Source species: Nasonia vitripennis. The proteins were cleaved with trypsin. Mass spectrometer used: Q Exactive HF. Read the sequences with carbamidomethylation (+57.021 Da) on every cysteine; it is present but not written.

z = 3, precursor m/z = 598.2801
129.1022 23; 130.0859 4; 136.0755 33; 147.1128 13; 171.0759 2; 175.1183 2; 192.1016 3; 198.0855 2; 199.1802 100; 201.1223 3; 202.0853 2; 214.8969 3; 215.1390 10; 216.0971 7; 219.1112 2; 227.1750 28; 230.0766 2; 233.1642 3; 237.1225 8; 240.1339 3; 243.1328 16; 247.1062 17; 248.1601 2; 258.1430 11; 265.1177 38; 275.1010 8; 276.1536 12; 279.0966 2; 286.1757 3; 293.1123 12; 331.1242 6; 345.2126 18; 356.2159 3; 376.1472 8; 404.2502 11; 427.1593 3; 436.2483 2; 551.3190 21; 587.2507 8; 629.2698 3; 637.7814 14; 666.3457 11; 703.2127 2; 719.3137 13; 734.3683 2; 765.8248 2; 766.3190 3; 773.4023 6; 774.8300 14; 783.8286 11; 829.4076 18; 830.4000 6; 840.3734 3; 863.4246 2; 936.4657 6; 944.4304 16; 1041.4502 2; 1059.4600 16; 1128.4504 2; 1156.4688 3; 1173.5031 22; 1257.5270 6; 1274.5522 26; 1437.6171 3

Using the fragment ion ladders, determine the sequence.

Neutral mass 1791.818 Da (precursor m/z 598.2801, 3+).

y ions read from the C-terminal end; the starting point is water plus a proton (19.018):
y1 147.1128: +128.0950 = K
y2 276.1536: +129.0408 = E
y3 404.2502: +128.0966 = K
y4 551.3190: +147.0688 = F
y5 666.3457: +115.0267 = D
y6 829.4076: +163.0619 = Y
y7 944.4304: +115.0228 = D
y8 1059.4600: +115.0296 = D
y9 1173.5031: +114.0431 = N
y10 1274.5522: +101.0491 = T
y11 1437.6171: +163.0649 = Y
From: last y ion; to: whole peptide (MH+); difference: 355.21 = a gap, not read here

Here is the b series, read from the N-terminus and starting from a proton (1.007):
b2 227.1750: +226.1677 = possibly L/I + L/I
b3 356.2159: +129.0409 = E
b 734.3683: +378.1524 = a gap, not read here

Together the steps give [226.1677 Da]EYTNDDYDFKEK, with each open stretch written as its mass.

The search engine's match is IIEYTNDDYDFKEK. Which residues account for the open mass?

The gap of 226.1677 is II, calculated 226.168.
The peptide's calculated mass is 1791.820 Da.

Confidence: high, 99%
Peaks accounted for: 199.1802 a2; 265.1177 internal YT; 136.0755 immonium Y; 227.1750 b2; 1274.5522 y10; 129.1022 y1-H2O; 1173.5031 y9; 551.3190 y4; 829.4076 y6; 247.1062 internal YT-H2O; 243.1328 internal IE; 944.4304 y7; 1059.4600 y8; 774.8300 y12-H2O++; 637.7814 y10++; 147.1128 y1; 719.3137 y11++; 276.1536 y2; 293.1123 internal EY; 258.1430 y2-H2O; 666.3457 y5; 404.2502 y3; 783.8286 y12++; 215.1390 internal IE-CO; 587.2507 y9++; 237.1225 internal YT-CO; 275.1010 internal EY-H2O; 216.0971 internal TN; 331.1242 internal TND; 1257.5270 y10-NH3; 130.0859 y1-NH3; 1437.6171 y11; 840.3734 y13++; 1156.4688 y9-NH3; 356.2159 b3; 629.2698 y10-NH3++; 1041.4502 y8-H2O; 198.0855 internal TN-H2O; 279.0966 internal DY; 734.3683 b6; 230.0766 internal ND